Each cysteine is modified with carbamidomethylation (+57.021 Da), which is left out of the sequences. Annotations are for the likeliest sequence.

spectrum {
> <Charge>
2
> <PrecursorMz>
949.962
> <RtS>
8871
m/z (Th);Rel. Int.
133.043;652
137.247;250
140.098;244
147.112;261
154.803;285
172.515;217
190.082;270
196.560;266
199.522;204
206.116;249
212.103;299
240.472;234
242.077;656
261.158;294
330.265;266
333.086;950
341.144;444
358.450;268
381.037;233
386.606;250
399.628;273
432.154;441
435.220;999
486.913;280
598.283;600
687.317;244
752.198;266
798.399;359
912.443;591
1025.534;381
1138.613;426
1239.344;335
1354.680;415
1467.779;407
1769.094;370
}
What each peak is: y_1 147.112, y_2 261.158, y_4 435.220, y_5 598.283, y_7 798.399, y_8 912.443, y_9 1025.534, y_10 1138.613, y_12 1354.680, y_13 1467.779, b_3 333.086, b_4 432.154, imm. C(cam) 133.043
Proposed sequence: DGCVLSELINSLYSSNK, near certain
Modified residues: only the fixed ones
Molecular formula: C80H131N21O30S
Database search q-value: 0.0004

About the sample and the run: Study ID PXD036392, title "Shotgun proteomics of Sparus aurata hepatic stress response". The specimen is from Sparus aurata. Conditions of this sample: material: liver; trial: net handling; time: 45 days. Digested with trypsin. The mass spectrometer used for acquisition was Q Exactive.